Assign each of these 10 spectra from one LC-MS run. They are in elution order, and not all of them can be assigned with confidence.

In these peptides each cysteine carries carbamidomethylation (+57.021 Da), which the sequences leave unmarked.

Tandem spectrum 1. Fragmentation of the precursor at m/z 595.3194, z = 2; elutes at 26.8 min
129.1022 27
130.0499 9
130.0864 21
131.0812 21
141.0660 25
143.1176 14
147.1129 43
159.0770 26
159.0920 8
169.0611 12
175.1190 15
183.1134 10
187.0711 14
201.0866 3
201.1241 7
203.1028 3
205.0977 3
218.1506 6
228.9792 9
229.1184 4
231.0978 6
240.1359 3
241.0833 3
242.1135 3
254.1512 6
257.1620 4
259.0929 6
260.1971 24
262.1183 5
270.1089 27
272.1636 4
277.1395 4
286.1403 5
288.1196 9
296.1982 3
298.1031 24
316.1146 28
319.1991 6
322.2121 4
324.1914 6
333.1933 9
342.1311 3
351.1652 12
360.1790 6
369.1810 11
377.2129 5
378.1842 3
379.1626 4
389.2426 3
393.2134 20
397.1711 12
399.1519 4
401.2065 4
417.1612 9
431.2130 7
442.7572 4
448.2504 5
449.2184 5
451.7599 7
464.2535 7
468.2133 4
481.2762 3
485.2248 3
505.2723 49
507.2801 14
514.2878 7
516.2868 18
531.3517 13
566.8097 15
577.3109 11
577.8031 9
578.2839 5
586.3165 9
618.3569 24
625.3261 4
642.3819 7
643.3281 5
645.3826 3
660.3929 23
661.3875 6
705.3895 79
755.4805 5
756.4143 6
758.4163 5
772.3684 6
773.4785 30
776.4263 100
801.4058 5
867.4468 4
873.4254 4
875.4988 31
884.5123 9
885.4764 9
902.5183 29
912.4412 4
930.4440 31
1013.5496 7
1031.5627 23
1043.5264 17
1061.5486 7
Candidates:
#1 GTEELEK[Methyl]ELK | 0.90
Annotated peaks: y1 = 147.1129, y2 = 260.1971, y3 = 389.2426, y4 = 531.3517, y5 = 660.3929, y6 = 773.4785, y7 = 902.5183, y7^2+ = 451.7599, y8 = 1031.5627, y8^2+ = 516.2868, y9^2+ = 566.8097, b2 = 159.0770, b3 = 288.1196, b4 = 417.1612, b7 = 801.4058, b7^2+ = 401.2065, b8 = 930.4440, b9 = 1043.5264, y1-H2O = 129.1022, y1-NH3 = 130.0864, y5-H2O = 642.3819, y7-H2O = 884.5123, y7-H2O^2+ = 442.7572, y8-H2O = 1013.5496, y8-H2O^2+ = 507.2801, b2-H2O = 141.0660, b3-H2O = 270.1089, b4-H2O = 399.1519, b8-H2O = 912.4412, a2 = 131.0812, parent-H2O^2+ = 586.3165, ELEK[Methyl] internal = 514.2878

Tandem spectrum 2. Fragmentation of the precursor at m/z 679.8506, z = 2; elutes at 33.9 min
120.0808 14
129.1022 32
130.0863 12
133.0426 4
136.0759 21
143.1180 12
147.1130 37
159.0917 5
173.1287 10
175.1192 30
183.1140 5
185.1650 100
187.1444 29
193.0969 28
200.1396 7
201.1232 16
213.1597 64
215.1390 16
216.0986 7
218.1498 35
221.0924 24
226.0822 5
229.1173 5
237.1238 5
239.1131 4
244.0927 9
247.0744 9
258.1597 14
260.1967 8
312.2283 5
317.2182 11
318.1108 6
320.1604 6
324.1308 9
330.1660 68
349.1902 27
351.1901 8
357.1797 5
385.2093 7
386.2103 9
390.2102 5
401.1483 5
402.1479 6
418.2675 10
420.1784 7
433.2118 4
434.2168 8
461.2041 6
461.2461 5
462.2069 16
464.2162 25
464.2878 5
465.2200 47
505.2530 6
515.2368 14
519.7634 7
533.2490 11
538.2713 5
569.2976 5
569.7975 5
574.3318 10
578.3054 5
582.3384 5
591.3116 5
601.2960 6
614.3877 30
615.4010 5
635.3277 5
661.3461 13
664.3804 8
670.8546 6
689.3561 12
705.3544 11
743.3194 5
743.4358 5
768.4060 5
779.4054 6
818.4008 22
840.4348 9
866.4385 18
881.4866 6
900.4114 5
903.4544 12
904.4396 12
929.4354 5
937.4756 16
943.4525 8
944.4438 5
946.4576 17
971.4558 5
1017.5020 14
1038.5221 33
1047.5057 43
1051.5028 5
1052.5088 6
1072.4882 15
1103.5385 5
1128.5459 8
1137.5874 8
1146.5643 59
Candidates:
#1 GYVTASDFVKDR selected as M+1 | 0.90
Annotated peaks: y1 = 175.1192, y5 = 664.3804, y6 = 779.4054, y6^2+ = 390.2102, y7 = 866.4385, y8 = 937.4756, y9 = 1038.5221, y9^2+ = 519.7634, y10 = 1137.5874, y10^2+ = 569.2976, b2 = 221.0924, b3 = 320.1604, b10-NH3 = 1051.5028, a2 = 193.0969, imm F = 120.0808, imm Y = 136.0759, y10^2+ isotope = 569.7975, b10-NH3 isotope = 1052.5088

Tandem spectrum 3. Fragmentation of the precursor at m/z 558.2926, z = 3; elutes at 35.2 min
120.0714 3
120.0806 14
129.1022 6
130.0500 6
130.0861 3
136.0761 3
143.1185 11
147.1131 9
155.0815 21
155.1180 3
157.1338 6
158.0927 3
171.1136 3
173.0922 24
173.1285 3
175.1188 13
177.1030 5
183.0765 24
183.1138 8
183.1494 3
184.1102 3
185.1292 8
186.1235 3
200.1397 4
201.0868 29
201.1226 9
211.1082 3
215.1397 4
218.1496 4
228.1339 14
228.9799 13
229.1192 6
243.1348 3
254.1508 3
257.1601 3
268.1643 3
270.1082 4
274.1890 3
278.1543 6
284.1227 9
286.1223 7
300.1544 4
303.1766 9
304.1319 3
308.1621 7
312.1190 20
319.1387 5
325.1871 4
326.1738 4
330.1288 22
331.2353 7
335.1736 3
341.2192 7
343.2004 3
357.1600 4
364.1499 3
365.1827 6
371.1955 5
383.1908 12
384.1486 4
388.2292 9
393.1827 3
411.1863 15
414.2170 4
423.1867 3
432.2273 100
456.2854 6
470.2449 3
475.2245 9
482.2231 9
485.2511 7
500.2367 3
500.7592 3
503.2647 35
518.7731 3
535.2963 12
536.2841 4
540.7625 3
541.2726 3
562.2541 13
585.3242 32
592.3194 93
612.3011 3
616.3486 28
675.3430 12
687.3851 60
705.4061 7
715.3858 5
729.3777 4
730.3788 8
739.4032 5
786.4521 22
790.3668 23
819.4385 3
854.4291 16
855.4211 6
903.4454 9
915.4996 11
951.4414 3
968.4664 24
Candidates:
#1 LEK[Methyl]AEPGDNIGFNVR | 0.80
Annotated peaks: y1 = 175.1188, y2 = 274.1890, y3 = 388.2292, y4 = 535.2963, y5 = 592.3194, y6 = 705.4061, y7 = 819.4385, b2 = 243.1348, b4 = 456.2854, b5 = 585.3242, b7 = 739.4032, b8 = 854.4291, b9 = 968.4664, b10^2+ = 541.2726, y1-NH3 = 158.0927, y2-NH3 = 257.1601, b9-NH3 = 951.4414, a2 = 215.1397, PGD internal = 270.1082, EPG internal = 284.1227, GFN internal = 319.1387, EK[Methyl]A-H2O internal = 325.1871, EK[Methyl]A internal = 343.2004, PGDN internal = 384.1486, NIGF internal = 432.2273, imm F = 120.0806

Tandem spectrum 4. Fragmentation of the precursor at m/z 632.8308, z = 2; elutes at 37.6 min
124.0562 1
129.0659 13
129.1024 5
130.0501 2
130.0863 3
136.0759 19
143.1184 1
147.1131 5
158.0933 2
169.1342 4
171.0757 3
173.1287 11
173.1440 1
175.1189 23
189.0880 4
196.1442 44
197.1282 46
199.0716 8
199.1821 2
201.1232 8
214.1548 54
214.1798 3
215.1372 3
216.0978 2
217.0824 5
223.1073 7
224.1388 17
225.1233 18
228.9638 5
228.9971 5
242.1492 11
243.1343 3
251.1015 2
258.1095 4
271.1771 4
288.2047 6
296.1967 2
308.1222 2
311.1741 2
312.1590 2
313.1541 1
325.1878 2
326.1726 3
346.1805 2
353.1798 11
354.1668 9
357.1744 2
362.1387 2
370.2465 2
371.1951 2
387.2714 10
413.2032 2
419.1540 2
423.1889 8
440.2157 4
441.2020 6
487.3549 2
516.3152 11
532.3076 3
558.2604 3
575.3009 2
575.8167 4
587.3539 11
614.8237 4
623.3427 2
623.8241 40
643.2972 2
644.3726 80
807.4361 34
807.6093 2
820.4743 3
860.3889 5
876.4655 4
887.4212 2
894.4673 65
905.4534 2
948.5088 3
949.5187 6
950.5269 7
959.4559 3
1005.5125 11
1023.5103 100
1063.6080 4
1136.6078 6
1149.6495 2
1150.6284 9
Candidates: no reliable match

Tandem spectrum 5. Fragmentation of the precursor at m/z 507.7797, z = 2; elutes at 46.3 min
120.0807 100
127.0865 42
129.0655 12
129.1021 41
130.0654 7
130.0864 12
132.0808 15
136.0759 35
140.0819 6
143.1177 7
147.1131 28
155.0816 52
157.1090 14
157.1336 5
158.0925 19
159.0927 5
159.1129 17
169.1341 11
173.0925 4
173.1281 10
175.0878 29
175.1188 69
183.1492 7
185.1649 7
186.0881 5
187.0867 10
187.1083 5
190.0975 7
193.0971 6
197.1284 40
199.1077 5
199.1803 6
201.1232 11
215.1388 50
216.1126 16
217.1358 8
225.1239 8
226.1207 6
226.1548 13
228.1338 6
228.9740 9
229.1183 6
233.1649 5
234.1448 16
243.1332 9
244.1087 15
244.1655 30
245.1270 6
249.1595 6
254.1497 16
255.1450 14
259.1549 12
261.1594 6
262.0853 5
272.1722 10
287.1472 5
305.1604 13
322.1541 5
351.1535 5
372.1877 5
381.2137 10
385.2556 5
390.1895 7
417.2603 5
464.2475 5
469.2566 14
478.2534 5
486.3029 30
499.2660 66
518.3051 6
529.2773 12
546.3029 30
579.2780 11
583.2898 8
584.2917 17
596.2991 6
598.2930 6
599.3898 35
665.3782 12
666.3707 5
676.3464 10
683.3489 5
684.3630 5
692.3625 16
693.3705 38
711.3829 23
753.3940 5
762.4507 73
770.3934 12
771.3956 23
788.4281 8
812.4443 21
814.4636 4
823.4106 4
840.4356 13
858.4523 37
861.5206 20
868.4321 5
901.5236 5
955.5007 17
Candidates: no reliable match

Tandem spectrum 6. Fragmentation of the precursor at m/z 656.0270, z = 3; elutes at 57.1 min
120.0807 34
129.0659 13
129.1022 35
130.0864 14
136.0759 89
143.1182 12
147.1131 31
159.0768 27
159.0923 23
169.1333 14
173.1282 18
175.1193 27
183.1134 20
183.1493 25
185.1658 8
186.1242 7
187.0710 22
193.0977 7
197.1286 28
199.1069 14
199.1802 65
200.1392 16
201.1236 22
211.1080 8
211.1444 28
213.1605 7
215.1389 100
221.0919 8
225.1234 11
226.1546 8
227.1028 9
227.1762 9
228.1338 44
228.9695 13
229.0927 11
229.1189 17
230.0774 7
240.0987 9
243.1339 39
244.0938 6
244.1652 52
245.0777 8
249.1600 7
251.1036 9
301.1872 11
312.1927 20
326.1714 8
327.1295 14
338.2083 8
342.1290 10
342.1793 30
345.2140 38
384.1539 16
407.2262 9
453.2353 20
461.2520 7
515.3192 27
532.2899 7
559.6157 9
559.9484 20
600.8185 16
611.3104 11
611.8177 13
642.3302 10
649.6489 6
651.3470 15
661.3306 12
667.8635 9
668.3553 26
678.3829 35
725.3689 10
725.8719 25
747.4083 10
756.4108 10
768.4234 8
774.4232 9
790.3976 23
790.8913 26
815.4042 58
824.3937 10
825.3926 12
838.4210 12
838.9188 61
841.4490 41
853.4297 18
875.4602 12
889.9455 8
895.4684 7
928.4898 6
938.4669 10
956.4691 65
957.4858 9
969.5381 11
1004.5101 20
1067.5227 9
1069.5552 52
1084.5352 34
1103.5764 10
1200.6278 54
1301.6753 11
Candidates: no reliable match

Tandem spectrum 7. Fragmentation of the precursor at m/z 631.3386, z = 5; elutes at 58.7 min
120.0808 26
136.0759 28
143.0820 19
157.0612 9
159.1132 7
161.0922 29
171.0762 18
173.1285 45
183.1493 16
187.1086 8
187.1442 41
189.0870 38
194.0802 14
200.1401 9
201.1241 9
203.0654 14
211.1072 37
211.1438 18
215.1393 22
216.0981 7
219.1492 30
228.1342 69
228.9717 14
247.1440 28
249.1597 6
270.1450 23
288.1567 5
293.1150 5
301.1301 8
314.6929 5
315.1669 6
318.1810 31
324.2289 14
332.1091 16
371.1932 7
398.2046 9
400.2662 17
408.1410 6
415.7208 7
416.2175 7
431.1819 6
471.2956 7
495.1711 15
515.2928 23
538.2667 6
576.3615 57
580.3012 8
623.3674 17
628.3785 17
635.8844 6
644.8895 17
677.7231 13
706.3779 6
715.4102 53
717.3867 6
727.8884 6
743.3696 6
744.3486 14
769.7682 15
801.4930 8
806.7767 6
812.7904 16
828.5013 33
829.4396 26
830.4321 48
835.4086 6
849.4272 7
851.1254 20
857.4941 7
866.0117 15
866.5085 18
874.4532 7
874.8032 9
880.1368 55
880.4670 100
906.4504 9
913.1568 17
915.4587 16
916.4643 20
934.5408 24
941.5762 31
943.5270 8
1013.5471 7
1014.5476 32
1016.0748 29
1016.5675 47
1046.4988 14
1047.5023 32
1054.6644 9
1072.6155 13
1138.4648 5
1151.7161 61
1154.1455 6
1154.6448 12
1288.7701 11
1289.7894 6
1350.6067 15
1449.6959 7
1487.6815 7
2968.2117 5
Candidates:
#1 VQSTVSDEYIYHETLVHPLLLSLDKPK[Formyl] | 0.50
#2 VQSTVSDEYIYHETLVHPLLLSLDK[Formyl]PK | 0.40
Annotated peaks under the best match: y3 = 400.2662, y5 = 628.3785, y5^2+ = 314.6929, y6 = 715.4102, y7 = 828.5013, y8 = 941.5762, y8^2+ = 471.2956, y9 = 1054.6644, y10 = 1151.7161, y10^2+ = 576.3615, y11 = 1288.7701, y11^2+ = 644.8895, y14^2+ = 801.4930, y15^2+ = 866.0117, y16^2+ = 934.5408, y16^3+ = 623.3674, y17^2+ = 1016.0748, y17^3+ = 677.7231, y18^2+ = 1072.6155, y19^2+ = 1154.1455, y19^3+ = 769.7682, y20^3+ = 812.7904, y21^3+ = 851.1254, y23^3+ = 913.1568, b2 = 228.1342, b3 = 315.1669, b4 = 416.2175, b5 = 515.2928, b23^3+ = 880.1368, y11-H2O^2+ = 635.8844, y15-NH3^2+ = 857.4941, b2-NH3 = 211.1072, b4-H2O = 398.2046, a2 = 200.1401, STV-H2O internal = 270.1450, STV internal = 288.1567, PLL internal = 324.2289, SDE internal = 332.1091, DEY internal = 408.1410, VSDE internal = 431.1819, imm Y = 136.0759, y15^2+ isotope = 866.5085, b23^3+ isotope = 880.4670, y17^2+ isotope = 1016.5675, y19^2+ isotope = 1154.6448

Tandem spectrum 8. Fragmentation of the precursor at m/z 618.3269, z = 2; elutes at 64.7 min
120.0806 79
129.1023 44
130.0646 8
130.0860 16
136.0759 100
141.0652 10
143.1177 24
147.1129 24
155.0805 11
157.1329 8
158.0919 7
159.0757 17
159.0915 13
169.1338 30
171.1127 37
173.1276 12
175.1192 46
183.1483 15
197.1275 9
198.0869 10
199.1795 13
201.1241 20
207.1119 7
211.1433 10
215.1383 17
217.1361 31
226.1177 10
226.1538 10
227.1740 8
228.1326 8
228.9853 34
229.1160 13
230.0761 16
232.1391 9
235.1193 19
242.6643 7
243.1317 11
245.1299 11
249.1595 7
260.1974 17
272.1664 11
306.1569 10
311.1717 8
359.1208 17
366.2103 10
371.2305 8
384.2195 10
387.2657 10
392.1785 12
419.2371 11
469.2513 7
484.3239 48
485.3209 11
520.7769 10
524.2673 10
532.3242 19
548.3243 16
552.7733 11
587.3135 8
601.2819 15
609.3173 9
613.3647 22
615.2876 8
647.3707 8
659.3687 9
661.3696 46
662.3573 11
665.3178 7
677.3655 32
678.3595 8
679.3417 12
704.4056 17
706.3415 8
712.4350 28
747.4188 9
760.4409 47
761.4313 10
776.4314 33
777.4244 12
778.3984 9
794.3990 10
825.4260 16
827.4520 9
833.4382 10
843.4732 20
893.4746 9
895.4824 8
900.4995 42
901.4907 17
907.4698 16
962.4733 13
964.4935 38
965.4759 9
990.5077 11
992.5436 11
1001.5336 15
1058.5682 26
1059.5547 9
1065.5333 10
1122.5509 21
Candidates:
#1 LGTGM[Oxidation]VELLMR | 0.98
Annotated peaks: y1 = 175.1192, y2 = 306.1569, y3 = 419.2371, y4 = 532.3242, y5 = 661.3696, y6 = 760.4409, y7 = 907.4698, y8 = 964.4935, y9 = 1065.5333, y10 = 1122.5509, b2 = 171.1127, y1-NH3 = 158.0919, y7-CH4SO = 843.4732, y8-CH4SO = 900.4995, y9-CH4SO = 1001.5336, y9-H2O^2+ = 524.2673, y10-CH4SO = 1058.5682, y10-H2O^2+ = 552.7733, b4-H2O = 311.1717, a2 = 143.1177, parent-H2O^2+ = 609.3173

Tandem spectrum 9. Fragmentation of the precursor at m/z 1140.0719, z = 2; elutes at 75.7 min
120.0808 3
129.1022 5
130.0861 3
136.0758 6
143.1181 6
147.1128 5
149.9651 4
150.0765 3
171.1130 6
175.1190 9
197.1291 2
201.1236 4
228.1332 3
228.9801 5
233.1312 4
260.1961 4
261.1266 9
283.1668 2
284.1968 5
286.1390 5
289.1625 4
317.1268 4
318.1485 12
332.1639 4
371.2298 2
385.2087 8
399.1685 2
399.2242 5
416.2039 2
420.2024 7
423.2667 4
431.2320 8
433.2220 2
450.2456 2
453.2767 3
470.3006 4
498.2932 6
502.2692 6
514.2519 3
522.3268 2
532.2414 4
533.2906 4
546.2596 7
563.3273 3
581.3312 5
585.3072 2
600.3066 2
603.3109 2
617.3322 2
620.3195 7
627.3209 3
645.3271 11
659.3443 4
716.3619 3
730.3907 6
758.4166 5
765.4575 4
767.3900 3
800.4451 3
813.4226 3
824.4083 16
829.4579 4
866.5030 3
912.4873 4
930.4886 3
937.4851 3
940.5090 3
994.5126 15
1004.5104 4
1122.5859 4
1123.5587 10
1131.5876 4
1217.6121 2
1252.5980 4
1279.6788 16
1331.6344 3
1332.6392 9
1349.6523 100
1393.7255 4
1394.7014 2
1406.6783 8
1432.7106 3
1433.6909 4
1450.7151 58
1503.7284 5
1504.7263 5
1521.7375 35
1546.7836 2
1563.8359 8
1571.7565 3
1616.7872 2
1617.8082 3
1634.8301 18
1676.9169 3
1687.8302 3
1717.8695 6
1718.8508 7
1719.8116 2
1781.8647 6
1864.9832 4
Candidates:
#1 GILSSTGMTLDN[Deamidated]VTMSFVYLK selected as M+1 | 0.50
#2 GILSSTGMTLDNVTMSFVYLK selected as M+2 | 0.10
Annotated peaks under the best match: y1 = 147.1128, y2 = 260.1961, y3 = 423.2667, y4 = 522.3268, y15 = 1719.8116, b2 = 171.1130, b3 = 284.1968, b4 = 371.2298, y1-H2O = 129.1022, y1-NH3 = 130.0861, b15-H2O = 1504.7263, a2 = 143.1181, imm F = 120.0808, imm Y = 136.0758

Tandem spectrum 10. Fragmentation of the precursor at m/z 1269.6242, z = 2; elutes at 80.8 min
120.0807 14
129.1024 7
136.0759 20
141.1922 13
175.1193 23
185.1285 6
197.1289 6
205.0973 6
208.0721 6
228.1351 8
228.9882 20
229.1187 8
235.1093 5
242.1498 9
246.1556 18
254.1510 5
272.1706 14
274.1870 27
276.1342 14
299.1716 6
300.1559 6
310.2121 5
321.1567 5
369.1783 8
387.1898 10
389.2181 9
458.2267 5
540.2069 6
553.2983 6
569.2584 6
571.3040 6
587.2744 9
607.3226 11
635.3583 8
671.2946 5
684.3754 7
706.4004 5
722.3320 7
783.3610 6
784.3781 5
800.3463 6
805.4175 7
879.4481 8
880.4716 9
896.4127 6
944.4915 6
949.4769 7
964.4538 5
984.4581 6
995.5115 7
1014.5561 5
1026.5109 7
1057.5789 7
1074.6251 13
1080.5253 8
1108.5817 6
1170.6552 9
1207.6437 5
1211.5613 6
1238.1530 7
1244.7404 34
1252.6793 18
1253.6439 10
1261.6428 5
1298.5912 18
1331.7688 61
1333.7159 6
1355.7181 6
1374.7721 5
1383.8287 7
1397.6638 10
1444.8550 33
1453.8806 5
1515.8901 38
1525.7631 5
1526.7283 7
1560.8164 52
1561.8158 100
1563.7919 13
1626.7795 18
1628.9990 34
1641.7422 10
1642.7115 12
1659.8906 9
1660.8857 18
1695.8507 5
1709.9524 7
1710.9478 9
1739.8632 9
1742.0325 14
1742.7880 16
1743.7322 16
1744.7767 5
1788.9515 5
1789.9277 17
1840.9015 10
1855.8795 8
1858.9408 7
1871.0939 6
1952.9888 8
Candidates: not identified

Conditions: Conditions of this sample: organism: Metallosphaera javensis and Candidatus Micrarchaeota ARM-1; material: whole cells; treatment: co-culture with symbiont ARM-1. Protein cleavage by trypsin. Acquisition: HCD on Orbitrap Exploris 480.